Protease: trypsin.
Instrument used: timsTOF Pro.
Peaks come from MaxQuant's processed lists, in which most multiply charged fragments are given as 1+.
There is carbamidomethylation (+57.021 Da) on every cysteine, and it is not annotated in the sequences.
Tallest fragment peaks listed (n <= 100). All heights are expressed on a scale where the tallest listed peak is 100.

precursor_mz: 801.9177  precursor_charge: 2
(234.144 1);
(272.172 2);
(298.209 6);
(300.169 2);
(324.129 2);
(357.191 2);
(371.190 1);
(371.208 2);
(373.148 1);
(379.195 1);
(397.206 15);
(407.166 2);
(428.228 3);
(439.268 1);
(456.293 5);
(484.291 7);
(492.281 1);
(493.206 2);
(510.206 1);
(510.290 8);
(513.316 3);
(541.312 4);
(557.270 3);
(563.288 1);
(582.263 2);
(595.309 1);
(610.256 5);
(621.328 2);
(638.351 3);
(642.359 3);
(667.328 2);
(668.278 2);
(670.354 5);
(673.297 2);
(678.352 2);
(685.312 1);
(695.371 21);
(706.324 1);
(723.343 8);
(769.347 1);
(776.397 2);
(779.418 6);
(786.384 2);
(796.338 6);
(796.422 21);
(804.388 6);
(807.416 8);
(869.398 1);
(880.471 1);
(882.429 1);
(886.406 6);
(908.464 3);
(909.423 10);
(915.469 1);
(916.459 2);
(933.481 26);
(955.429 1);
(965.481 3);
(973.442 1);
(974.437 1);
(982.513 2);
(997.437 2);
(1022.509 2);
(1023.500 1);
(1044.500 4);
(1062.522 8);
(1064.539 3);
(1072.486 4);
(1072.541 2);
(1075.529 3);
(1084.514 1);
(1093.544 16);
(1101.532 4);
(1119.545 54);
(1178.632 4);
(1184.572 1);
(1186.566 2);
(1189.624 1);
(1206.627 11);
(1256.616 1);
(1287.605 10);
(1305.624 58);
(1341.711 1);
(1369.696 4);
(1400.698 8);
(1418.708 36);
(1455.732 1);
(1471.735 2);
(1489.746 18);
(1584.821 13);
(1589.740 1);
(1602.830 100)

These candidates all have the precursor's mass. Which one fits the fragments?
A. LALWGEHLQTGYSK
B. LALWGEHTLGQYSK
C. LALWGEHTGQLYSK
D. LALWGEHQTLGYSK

Pick C, LALWGEHTGQLYSK. Matches (b and y ions) = 16 for A, 18 for B, 22 for C and 16 for D.

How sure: 0.99
Fragment ions: 234.144 is y2, 298.209 is b3, 300.169 is int. LW, 324.129 is int. GEH, 357.191 is int. LWG, 371.208 is int. ALW, 373.148 is int. WGE, 379.195 is y3-H2O, 397.206 is y3, 428.228 is int. ALWG, 484.291 is b4, 492.281 is y4-H2O, 510.206 is int. WGEH, 510.290 is y4, 513.316 is a5, 541.312 is b5, 595.309 is b11-NH3(2+), 621.328 is y5-NH3, 638.351 is y5, 642.359 is a6, 670.354 is b6, 678.352 is y6-NH3, 695.371 is y6, 779.418 is a7, 796.422 is y7, 807.416 is b7, 880.471 is a8, 908.464 is b8, 915.469 is y8-H2O, 916.459 is y8-NH3, 933.481 is y8, 965.481 is b9, 1044.500 is y9-H2O, 1062.522 is y9, 1075.529 is b10-H2O, 1093.544 is b10, 1101.532 is y10-H2O, 1119.545 is y10, 1178.632 is a11, 1206.627 is b11, 1287.605 is y11-H2O, 1305.624 is y11, 1369.696 is b12, 1400.698 is y12-H2O, 1418.708 is y12, 1471.735 is y13-H2O, 1489.746 is y13, 1602.830 is precursor